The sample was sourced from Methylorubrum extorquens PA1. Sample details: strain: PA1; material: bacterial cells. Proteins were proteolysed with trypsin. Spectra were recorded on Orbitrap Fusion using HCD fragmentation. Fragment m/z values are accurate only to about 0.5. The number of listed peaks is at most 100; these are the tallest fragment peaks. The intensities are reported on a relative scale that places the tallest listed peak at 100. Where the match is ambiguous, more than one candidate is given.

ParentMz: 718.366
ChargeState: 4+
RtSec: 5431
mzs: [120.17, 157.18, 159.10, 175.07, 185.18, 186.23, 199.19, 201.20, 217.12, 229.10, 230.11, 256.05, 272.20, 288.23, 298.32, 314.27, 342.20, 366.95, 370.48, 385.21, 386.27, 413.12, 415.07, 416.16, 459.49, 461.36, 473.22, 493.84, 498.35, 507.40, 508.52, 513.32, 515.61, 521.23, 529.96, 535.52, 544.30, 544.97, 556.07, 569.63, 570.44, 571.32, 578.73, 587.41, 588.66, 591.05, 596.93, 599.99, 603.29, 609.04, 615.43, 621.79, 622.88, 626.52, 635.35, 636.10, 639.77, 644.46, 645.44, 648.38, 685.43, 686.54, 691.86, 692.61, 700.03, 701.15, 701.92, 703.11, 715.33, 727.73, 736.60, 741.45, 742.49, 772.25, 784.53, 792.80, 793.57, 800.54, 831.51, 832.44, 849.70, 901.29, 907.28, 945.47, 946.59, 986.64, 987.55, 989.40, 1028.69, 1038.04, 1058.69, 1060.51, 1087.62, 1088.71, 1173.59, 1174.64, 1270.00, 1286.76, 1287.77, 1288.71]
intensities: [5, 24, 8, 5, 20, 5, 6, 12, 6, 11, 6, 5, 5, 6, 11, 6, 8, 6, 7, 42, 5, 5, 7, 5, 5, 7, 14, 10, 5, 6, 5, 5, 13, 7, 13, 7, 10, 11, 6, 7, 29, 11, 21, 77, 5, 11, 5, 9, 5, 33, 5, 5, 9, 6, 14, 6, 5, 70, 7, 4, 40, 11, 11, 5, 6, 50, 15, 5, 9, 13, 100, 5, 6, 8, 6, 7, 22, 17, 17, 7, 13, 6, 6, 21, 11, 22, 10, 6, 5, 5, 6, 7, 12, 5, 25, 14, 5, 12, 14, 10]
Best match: IADRMEDNLDLIALAETWDN(+0.98)GKPIR
Match probability: 98%
Close rivals: nothing close
PTMs: deamidation on N20
Molecular formula: C124H200N34O42S
Monoisotopic mass: 2869.4280 Da
Bond coverage: 17 of 24
From protein: Aldehyde dehydrogenase (aldA, A0A1S1P1Q5)
Position in protein: 88-112
Protein's organism: Methylorubrum extorquens
Stretches of unproven order: I1-A2, D3-D7, I24-R25
What each peak is:
- y2, 288.23
- y3, 385.21
- y4, 513.32
- y5, 570.44
- y6, 685.43
- y7, 800.54
- y8, 986.64
- y8²⁺, 493.84
- y9, 1087.62
- y9²⁺, 544.30
- y10²⁺, 609.04
- y11, 1287.77
- y12²⁺, 701.15
- y13²⁺, 736.60
- y15²⁺, 849.70
- y16²⁺, 907.28
- b2, 185.18
- b7, 831.51
- b8, 945.47
- b8²⁺, 473.22
- b9, 1058.69
- b9²⁺, 529.96
- b10, 1173.59
- a3, 272.20
- a2 or y1-H2O, 157.18
- b5 or b10²⁺, 587.41
- imm W, 159.10
- y3+i, 386.27
- y5+i, 571.32
- y6+i, 686.54
- b7+i, 832.44
- b8+i, 946.59
- y8+i, 987.55
- y9+i, 1088.71
- b10+i, 1174.64
- y11+i, 1288.71